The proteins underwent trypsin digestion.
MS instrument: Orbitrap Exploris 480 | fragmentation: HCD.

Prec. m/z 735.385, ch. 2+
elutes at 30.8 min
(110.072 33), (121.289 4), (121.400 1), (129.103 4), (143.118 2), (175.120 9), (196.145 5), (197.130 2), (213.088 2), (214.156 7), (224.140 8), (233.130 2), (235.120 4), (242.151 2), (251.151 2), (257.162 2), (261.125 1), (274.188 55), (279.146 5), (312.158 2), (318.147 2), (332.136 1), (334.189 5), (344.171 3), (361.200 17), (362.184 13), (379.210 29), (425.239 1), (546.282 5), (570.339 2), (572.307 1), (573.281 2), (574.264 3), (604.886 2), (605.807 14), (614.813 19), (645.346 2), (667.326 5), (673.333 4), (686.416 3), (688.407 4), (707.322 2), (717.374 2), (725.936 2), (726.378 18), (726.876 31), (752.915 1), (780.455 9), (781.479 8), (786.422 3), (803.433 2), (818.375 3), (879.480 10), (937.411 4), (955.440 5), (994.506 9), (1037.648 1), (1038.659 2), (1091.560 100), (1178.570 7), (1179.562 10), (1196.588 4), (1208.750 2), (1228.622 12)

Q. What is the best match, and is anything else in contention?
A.
* QIHPDVIFMDVR - 99%

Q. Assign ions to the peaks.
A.
175.120: y(1)
274.188: y(2)
667.326: y(5)
879.480: y(7)
994.506: y(8)
1091.560: y(9)
546.282: y(9) 2+
1228.622: y(10)
614.813: y(10) 2+
242.151: b(2)
379.210: b(3)
1196.588: b(10)
257.162: y(2)-NH3
605.807: y(10)-H2O 2+
224.140: b(2)-H2O
361.200: b(3)-H2O
362.184: b(3)-NH3
573.281: b(5)-H2O
574.264: b(5)-NH3
673.333: b(6)-NH3
786.422: b(7)-NH3
1178.570: b(10)-H2O
1179.562: b(10)-NH3
214.156: a(2)
726.378: precursor-H2O 2+
726.876: precursor-NH3 2+
213.088: internal-PD
235.120: internal-HP
251.151: internal-IH
312.158: internal-PDV
425.239: internal-PDVI
572.307: internal-PDVIF
110.072: H immonium